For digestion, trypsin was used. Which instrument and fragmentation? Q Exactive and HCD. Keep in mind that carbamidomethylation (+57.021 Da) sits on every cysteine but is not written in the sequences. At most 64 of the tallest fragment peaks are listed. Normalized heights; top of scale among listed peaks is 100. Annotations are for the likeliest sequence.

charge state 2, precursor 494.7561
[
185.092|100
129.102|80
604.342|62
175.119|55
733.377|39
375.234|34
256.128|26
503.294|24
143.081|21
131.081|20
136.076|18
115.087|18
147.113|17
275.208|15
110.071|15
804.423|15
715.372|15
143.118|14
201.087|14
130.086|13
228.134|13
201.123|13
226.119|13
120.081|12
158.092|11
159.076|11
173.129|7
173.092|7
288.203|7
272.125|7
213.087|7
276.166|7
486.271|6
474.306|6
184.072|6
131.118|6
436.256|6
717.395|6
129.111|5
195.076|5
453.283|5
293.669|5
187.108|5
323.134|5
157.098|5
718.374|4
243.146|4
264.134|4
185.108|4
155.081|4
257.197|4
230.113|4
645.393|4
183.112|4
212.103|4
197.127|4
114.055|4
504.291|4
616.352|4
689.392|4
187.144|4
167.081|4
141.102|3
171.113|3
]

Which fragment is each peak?
y1+ = 175.12, y2+ = 288.20, y3+ = 375.23, y4+ = 503.29, y5+ = 604.34, y6+ = 733.38, y7+ = 804.42, b1+ = 114.06, b2+ = 185.09, b3+ = 256.13, y1-NH3+ = 158.09, y4-NH3+ = 486.27, y4-H2O++ = 243.15, y5-H2O++ = 293.67, y6-H2O+ = 715.37, b2-H2O+ = 167.08, a2+ = 157.10, a3+ = 228.13, internal AA-CO = 115.09, internal AA = 143.08, internal AE-CO = 173.09, internal SL-CO = 173.13, internal SL-H2O = 183.11, internal AE = 201.09, internal SL = 201.12, internal TQ-H2O = 212.10, internal TQ = 230.11, internal AAE = 272.13

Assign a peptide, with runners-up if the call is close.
{"(ac)-AAAETQSLR": "99%"}